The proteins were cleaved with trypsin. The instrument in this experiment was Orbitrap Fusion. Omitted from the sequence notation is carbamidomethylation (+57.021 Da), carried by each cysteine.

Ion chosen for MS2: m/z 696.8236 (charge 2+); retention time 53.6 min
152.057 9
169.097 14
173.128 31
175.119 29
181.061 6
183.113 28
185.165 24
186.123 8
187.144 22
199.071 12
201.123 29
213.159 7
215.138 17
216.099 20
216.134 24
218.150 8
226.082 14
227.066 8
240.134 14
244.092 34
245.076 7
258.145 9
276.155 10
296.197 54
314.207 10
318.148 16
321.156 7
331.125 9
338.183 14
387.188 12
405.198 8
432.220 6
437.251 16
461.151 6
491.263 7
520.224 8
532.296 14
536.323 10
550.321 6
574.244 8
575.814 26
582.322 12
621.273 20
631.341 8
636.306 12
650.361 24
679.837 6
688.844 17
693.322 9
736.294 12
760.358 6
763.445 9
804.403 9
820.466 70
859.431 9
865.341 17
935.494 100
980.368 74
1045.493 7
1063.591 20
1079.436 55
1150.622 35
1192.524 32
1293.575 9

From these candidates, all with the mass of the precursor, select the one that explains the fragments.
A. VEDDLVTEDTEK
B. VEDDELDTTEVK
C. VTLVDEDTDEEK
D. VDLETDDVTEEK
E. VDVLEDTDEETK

C

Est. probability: 99%
Assignments: 173.128 (a2), 183.113 (b2-H2O), 201.123 (b2), 258.145 (y2-H2O), 276.155 (y2), 296.197 (b3-H2O), 314.207 (b3), 387.188 (y3-H2O), 405.198 (y3), 461.151 (int. DEDT), 520.224 (y4), 621.273 (y5), 736.294 (y6), 865.341 (y7), 980.368 (y8), 1079.436 (y9), 1192.524 (y10), 1293.575 (y11)
Probably mixed in: NESKDGLNVVYR [z=2] - 175.119 (y1), 244.092 (b2), 331.125 (b3), 338.183 (y2), 437.251 (y3), 574.244 (b5), 650.361 (y5), 763.445 (y6), 820.466 (y7), 935.494 (y8), 1063.591 (y9), 1150.622 (y10)